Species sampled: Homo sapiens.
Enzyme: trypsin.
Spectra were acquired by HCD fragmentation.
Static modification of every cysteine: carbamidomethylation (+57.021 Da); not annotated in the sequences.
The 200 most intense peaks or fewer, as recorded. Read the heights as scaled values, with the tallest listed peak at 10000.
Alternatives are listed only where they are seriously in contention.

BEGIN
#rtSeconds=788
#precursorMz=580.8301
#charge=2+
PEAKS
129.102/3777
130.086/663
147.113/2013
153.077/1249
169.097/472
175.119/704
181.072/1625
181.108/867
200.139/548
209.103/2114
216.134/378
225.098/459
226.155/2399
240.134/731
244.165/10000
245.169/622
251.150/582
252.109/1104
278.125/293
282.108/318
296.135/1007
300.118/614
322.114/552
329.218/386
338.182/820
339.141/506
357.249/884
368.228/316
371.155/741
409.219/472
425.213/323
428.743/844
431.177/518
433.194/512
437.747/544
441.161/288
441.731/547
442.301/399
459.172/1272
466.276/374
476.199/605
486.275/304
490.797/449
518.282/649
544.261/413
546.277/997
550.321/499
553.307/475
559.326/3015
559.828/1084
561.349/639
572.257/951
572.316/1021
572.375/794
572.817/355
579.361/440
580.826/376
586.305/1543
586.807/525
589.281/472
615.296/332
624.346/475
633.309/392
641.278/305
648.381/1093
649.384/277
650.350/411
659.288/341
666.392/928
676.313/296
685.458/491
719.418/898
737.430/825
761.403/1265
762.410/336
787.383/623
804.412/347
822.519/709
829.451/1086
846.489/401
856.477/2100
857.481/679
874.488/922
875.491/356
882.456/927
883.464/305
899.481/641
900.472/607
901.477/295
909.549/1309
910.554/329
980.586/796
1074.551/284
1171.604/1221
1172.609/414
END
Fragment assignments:
* 129.102 = y1-H2O
* 130.086 = y1-NH3
* 147.113 = y1
* 153.077 = a1
* 181.072 = b1
* 226.155 = y2-H2O
* 244.165 = y2
* 245.169 = y2 13C
* 252.109 = b2
* 278.125 = internal ASH-H2O
* 296.135 = internal ASH
* 329.218 = internal ISK
* 338.182 = internal SHI
* 339.141 = b3
* 357.249 = y3
* 409.219 = internal ASHI
* 425.213 = internal SHIS
* 442.301 = internal ISKL
* 466.276 = internal HISK
* 476.199 = b4
* 490.797 = y9 2+
* 572.316 = p-NH3 2+
* 572.375 = y5
* 572.817 = p-NH3 2+ 13C
* 580.826 = p 2+
* 589.281 = b5
* 676.313 = b6
* 685.458 = y6
* 787.383 = b7-NH3
* 804.412 = b7
* 822.519 = y7
* 899.481 = b8-H2O
* 900.472 = b8-NH3
* 901.477 = b8-NH3 13C
* 909.549 = y8
* 910.554 = y8 13C
* 980.586 = y9
Candidate: (carb)-HASHISKLPK (0.99)
Mods: carbamylation on the N-terminus
Chemical formula: C51H85N17O14
Calculated monoisotopic mass: 1159.6462 Da
Precursor error: -0.5 ppm
Bonds covered: 9 of 9
Measured neutral mass: 1159.646 Da
Residues whose order the peaks leave open: none